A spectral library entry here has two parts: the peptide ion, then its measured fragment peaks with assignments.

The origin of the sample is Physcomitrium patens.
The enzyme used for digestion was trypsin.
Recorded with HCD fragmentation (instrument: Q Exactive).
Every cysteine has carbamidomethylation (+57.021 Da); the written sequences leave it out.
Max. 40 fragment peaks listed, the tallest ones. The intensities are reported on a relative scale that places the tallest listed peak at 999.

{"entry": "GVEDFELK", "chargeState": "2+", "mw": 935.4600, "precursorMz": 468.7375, "mass": [102.055, 120.081, 121.078, 129.102, 130.086, 136.075, 137.073, 147.113, 157.097, 173.106, 195.091, 197.128, 201.123, 223.086, 229.118, 235.107, 235.126, 242.185, 245.076, 260.197, 263.101, 277.117, 297.159, 337.167, 343.234, 371.230, 374.134, 389.241, 392.145, 503.178, 507.299, 521.190, 536.306, 607.346, 608.348, 651.334, 706.418, 707.416, 762.370, 780.376], "I": [48, 148, 27, 999, 56, 49, 352, 111, 190, 31, 43, 33, 242, 59, 58, 38, 41, 19, 52, 134, 31, 77, 95, 37, 73, 44, 37, 23, 58, 23, 21, 70, 74, 21, 24, 80, 20, 44, 58, 203], "label": ["imm(E)", "imm(F)", "", "a(2)", "y(1)-NH3", "", "", "y(1)", "b(2)", "", "", "", "int(VE-CO)", "", "int(VE)", "int(DF-CO)", "", "y(2)-H2O", "int(ED)", "y(2)", "int(DF)", "int(FE)", "", "", "", "y(3)-H2O", "int(EDF-H2O)", "y(3)", "int(EDF)", "", "", "int(EDFE)", "y(4)", "", "", "y(5)", "", "", "y(6)-H2O", "y(6)"]}
Conf.: 99%

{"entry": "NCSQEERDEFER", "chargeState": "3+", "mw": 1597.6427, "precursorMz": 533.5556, "mass": [129.102, 130.086, 131.060, 131.096, 132.077, 133.043, 137.073, 171.055, 175.118, 189.115, 199.107, 215.139, 231.148, 288.204, 289.205, 303.076, 303.196, 355.203, 386.243, 426.205, 440.215, 450.716, 482.716, 490.724, 491.864, 501.240, 555.253, 610.756, 619.280, 620.275, 662.788, 663.300, 742.805, 747.798, 748.302, 824.430, 867.369, 880.432, 898.361, 1196.651], "I": [231, 196, 186, 987, 561, 205, 262, 216, 497, 311, 289, 345, 535, 842, 999, 191, 268, 191, 286, 334, 272, 197, 601, 312, 356, 265, 467, 299, 234, 229, 918, 864, 319, 262, 501, 231, 266, 238, 228, 186], "label": ["", "", "", "", "", "imm(C(cam))", "", "", "y(1)", "", "", "", "", "", "", "", "", "", "", "y(6)++", "", "", "", "y(7)++", "", "", "y(8)++", "y(9)-NH3++", "y(9)++", "", "y(10)++", "", "y(11)++", "", "", "", "", "", "", ""]}
Conf.: 99%